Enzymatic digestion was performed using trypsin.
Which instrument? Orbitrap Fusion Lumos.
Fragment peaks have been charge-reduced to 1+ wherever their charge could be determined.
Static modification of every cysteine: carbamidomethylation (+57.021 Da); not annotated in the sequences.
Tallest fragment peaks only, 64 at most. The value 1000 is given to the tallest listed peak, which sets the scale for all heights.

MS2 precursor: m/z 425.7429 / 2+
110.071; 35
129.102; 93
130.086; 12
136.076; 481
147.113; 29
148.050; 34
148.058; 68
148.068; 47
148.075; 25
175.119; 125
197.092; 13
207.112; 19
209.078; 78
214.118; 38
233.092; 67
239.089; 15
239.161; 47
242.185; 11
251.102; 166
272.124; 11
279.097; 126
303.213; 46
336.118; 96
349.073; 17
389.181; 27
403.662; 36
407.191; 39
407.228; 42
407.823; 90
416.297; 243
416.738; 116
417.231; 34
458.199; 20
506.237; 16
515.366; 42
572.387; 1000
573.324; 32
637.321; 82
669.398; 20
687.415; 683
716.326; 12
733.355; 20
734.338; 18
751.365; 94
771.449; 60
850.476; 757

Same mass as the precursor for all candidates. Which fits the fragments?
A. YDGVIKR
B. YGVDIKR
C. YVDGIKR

YDGVIKR, labeled A.

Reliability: almost certain
What each peak is:
| m/z | ion |
|---|---|
| 175.119 | y1 |
| 303.213 | y2 |
| 416.297 | y3 |
| 515.366 | y4 |
| 572.387 | y5 |
| 687.415 | y6 |
| 279.097 | b2 |
| 336.118 | b3 |
| 669.398 | y6-H2O |
| 251.102 | a2 |
| 416.738 | parent-H2O²⁺ |
| 417.231 | parent-NH3²⁺ |
| 850.476 | parent |
| 242.185 | internal-IK |
| 272.124 | internal-DGV |
| 136.076 | imm Y |